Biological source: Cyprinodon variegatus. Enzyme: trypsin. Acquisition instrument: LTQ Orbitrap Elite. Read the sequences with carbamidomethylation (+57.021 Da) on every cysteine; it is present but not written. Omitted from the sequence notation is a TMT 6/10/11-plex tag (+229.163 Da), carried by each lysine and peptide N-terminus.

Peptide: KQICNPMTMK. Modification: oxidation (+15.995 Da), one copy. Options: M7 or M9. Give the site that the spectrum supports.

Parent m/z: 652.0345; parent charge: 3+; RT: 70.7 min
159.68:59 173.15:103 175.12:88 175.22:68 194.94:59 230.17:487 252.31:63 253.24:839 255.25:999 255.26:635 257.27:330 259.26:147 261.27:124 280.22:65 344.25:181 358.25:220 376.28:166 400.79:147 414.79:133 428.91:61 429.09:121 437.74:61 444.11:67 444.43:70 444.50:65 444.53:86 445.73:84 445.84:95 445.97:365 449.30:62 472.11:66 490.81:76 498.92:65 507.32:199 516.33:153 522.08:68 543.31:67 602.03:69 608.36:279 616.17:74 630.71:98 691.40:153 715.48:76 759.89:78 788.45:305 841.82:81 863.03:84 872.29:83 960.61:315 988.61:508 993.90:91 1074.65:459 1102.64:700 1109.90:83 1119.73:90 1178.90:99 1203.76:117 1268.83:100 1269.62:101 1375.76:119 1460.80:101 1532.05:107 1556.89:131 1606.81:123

Fits M7, not M9: y2 at 507.32 and y3 at 608.36. site: M7 | peptide: KQICNPM[Oxidation]TMK.

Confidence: 0.99
Peak assignments: 376.28 is y1; 507.32 is y2; 608.36 is y3; 715.48 is b2; 358.25 is b2(2+); 414.79 is b3(2+); 988.61 is b4; 1102.64 is b5; 691.40 is y4-CH4SO; 788.45 is y5-CH4SO; 543.31 is b5-NH3(2+); 960.61 is a4; 1074.65 is a5; 230.17 is tag ion